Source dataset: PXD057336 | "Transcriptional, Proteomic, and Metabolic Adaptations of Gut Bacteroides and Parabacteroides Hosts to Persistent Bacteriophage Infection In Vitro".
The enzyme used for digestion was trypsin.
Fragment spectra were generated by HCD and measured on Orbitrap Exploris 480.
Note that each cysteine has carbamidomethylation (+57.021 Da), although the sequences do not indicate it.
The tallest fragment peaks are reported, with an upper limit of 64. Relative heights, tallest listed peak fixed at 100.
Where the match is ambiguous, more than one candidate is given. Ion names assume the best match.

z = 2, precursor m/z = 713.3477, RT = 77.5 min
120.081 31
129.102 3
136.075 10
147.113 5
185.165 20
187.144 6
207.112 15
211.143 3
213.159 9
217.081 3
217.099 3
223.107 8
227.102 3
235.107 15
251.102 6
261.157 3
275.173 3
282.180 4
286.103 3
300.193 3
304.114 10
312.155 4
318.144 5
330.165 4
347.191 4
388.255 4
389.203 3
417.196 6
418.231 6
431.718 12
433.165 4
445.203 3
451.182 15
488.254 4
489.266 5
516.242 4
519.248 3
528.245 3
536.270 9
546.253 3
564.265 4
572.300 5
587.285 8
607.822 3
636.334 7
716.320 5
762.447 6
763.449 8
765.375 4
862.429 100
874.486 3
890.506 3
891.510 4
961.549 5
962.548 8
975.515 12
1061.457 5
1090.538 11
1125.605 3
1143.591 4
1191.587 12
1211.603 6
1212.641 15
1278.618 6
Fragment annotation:
* 862.429 = y8+
* 120.081 = imm. F
* 235.107 = b2+
* 207.112 = a2+
* 451.182 = b4+
* 1191.587 = y11+
* 975.515 = y9+
* 431.718 = y8++
* 1090.538 = y10+
* 304.114 = int. STD
* 536.270 = a5+
* 587.285 = int. PEFAAA
* 636.334 = y6+
* 418.231 = y4+
* 417.196 = int. STDL
* 1278.618 = y12+
* 318.144 = b3-H2O+
* 147.113 = y1+
* 489.266 = y5+
* 347.191 = y3+
* 765.375 = y7+
* 330.165 = y3-NH3+
* 516.242 = int. PEFAA
* 564.265 = b5+
* 217.099 = b2-H2O+
* 546.253 = b5-H2O+
* 286.103 = int. STD-H2O
* 217.081 = int. TD
* 129.102 = y1-H2O+
* 227.102 = int. PE
* 211.143 = int. LP
Interpretation: FSTDLPEFAAAEK (prob. 99%)
Modifications: none
Theoretical neutral mass: 1424.6824 Da
Precursor mass error: -1.1 ppm
Intensity explained: 64%
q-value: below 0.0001
Observed mass: 1424.681 Da
Stretches of unproven order: A11-E12
Likely co-fragmented peptide: LVSYAQGFAVLQK (2+), giving b2+ 213.159, y2+ 275.173, b3+ 300.193, y3+ 388.255, y7+ 762.447, y8+ 890.506, y9+ 961.549